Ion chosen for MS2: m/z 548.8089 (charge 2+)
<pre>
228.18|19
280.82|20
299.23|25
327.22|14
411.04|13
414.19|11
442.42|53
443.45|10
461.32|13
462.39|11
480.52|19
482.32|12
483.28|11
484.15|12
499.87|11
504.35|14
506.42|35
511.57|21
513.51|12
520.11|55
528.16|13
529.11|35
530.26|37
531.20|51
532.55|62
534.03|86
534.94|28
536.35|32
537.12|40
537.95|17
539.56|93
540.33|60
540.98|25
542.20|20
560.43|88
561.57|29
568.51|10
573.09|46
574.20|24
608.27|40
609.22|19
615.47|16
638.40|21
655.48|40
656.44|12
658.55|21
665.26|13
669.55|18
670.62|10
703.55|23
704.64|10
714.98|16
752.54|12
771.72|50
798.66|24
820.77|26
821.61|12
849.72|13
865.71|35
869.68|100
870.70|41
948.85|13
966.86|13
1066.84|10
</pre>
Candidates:
#1 NIAENLPVRA | firm
Modifications: none
Chemical formula: C47H81N15O15
Precursor error: -0.4 ppm
Share of listed intensity explained: 26%
Bond coverage: 5 of 9
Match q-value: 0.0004
From protein: Eukaryotic translation initiation factor 3 subunit E (SELMODRAFT_269977, D8TAX5)
Position in protein: 425-434
Residues the ladder does not order: N1-I2, N5-L6, V8-A10
Peaks accounted for:
<pre>
228.18|19 <b2>
280.82|20 <n/a>
299.23|25 <b3>
327.22|14 <n/a>
411.04|13 <n/a>
414.19|11 <n/a>
442.42|53 <y4>
443.45|10 <y4 iso1>
461.32|13 <n/a>
462.39|11 <n/a>
480.52|19 <n/a>
482.32|12 <n/a>
483.28|11 <n/a>
484.15|12 <n/a>
499.87|11 <n/a>
504.35|14 <n/a>
506.42|35 <n/a>
511.57|21 <n/a>
513.51|12 <n/a>
520.11|55 <n/a>
528.16|13 <n/a>
529.11|35 <n/a>
530.26|37 <n/a>
531.20|51 <n/a>
532.55|62 <n/a>
534.03|86 <n/a>
534.94|28 <n/a>
536.35|32 <n/a>
537.12|40 <n/a>
537.95|17 <n/a>
539.56|93 <precursor-18^2>
540.33|60 <n/a>
540.98|25 <n/a>
542.20|20 <n/a>
560.43|88 <n/a>
561.57|29 <n/a>
568.51|10 <n/a>
573.09|46 <n/a>
574.20|24 <n/a>
608.27|40 <n/a>
609.22|19 <n/a>
615.47|16 <n/a>
638.40|21 <b6-17>
655.48|40 <b6>
656.44|12 <b6 iso1>
658.55|21 <n/a>
665.26|13 <n/a>
669.55|18 <y6>
670.62|10 <n/a>
703.55|23 <n/a>
704.64|10 <n/a>
714.98|16 <n/a>
752.54|12 <b7>
771.72|50 <n/a>
798.66|24 <y7>
820.77|26 <n/a>
821.61|12 <n/a>
849.72|13 <n/a>
865.71|35 <n/a>
869.68|100 <y8>
870.70|41 <y8 iso1>
948.85|13 <n/a>
966.86|13 <n/a>
1066.84|10 <n/a>
</pre>

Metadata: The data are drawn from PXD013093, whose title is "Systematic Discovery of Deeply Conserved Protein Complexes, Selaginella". Biological source: Selaginella moellendorffii. Experimental condition: run type: fraction series; material: green tissue; extract: native protein extract, size exclusion chromatography; fraction: SEC fraction 03. The protease used was trypsin. The mass spectrometer used for acquisition was Orbitrap Fusion Lumos. MS2 resolution: low (0.5 m/z tolerance).